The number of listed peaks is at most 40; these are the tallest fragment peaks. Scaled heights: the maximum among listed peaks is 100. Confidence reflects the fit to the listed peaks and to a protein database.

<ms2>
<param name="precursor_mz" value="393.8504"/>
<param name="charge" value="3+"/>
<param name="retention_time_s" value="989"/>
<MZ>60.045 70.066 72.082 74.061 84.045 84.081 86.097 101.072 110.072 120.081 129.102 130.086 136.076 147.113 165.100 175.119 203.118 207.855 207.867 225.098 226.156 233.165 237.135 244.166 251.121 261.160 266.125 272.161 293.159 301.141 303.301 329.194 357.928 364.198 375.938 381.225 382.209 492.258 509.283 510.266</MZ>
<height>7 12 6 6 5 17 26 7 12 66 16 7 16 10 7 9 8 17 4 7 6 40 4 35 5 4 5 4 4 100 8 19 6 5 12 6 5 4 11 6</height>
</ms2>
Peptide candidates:
#1 SHSTYSSTPGR | leaning
Fragment matches:
  60.045 a1
  70.066 imm(P)
  74.061 imm(T)
  110.072 imm(H)
  136.076 imm(Y)
  165.100 y3²⁺
  175.119 y1
  225.098 b2
  329.194 y3

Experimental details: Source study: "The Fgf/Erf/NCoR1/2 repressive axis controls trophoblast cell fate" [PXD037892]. The origin of the sample is Mus musculus. Sample details: strain: TSGFP trophoblast stem cell line; material: trophoblast stem cells; genotype: Tbl1x-3xFlag overexpression; treatment: PD0325901; dose: 3 µM; extract: anti-FLAG co-immunoprecipitation of nuclear extract, on-bead digest; method: Q Exactive HF. Cleavage enzyme: trypsin. Fragmentation type: HCD.